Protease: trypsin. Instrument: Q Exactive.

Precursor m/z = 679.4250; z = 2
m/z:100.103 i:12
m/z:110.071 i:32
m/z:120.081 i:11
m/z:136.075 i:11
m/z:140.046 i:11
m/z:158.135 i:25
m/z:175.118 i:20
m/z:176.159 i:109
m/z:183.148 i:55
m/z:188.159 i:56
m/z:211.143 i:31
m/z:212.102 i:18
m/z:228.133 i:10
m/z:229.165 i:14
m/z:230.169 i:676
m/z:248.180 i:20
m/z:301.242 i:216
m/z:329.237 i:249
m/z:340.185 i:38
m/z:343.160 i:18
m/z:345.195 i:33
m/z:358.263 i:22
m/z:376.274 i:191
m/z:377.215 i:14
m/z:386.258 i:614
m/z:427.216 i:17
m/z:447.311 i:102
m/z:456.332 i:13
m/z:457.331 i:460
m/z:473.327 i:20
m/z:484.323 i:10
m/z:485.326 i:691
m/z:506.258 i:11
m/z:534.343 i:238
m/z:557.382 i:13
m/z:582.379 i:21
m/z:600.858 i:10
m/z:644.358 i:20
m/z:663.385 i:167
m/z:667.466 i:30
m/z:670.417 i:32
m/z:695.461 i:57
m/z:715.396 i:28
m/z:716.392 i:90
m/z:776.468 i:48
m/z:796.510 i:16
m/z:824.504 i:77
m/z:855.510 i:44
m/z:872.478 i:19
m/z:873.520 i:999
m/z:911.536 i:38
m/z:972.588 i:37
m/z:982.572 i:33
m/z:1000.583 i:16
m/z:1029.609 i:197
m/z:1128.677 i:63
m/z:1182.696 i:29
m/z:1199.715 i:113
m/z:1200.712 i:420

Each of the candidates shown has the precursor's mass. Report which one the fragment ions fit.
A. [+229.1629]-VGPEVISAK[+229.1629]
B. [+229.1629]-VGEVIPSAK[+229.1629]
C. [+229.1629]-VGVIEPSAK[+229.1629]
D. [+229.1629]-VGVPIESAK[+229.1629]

Best fit: D

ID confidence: confident, 99%
Marked peaks:
internal PI-CO 183.148
internal PI 211.143
cleaved tag 230.169
a1 301.242
b1 329.237
internal PIE 340.185
a2 358.263
y1 376.274
b2 386.258
internal PIES 427.216
y2 447.311
a3 457.331
b3 485.326
y3 534.343
b4 582.379
y4 663.385
a5 667.466
precursor-H2O++ 670.417
b5 695.461
y5 776.468
a6 796.510
b6 824.504
y6-H2O 855.510
y6 873.520
b7 911.536
y7 972.588
b8 982.572
y8 1029.609